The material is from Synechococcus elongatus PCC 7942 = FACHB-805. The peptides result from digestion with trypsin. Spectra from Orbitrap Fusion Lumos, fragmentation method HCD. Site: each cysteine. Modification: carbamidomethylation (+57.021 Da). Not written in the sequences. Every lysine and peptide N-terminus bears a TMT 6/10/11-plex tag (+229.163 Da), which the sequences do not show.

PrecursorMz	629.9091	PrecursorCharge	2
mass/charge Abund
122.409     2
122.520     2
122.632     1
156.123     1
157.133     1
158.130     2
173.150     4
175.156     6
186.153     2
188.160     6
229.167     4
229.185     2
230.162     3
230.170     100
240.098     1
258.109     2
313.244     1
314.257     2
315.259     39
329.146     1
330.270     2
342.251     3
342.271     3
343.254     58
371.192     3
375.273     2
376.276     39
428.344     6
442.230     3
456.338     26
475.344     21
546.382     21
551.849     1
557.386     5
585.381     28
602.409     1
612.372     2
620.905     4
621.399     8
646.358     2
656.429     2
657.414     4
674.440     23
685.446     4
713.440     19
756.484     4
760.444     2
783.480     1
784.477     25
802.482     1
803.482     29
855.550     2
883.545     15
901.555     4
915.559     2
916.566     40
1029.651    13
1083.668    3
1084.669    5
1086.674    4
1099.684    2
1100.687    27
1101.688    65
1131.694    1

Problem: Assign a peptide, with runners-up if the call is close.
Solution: IIEQAVK
Reliability: high

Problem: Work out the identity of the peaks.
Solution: 230.170: cleaved tag; 343.254: b1; 916.566: y6; 376.276: y1; 315.259: a1; 803.482: y5; 585.381: b3; 456.338: b2; 784.477: b5; 674.440: y4; 475.344: y2; 546.382: y3; 713.440: b4; 883.545: b6; 621.399: precursor-NH3^2; 428.344: a2; 557.386: a3; 620.905: precursor-H2O^2; 756.484: a5; 685.446: a4; 657.414: y4-NH3; 371.192: IEQ internal; 442.230: IEQA internal; 855.550: a6; 656.429: y4-H2O; 258.109: EQ internal; 240.098: EQ-H2O internal; 329.146: EQA internal

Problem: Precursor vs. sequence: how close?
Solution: Calc. m/z 629.9104, error -2.0 ppm.

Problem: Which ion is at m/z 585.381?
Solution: Peak at m/z 585.381, assigned b3: the first 3 residues (IIE), charge 1+.

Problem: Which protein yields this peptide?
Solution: Large ribosomal subunit protein uL13 (rplM, Q31L33), residues 101 to 107.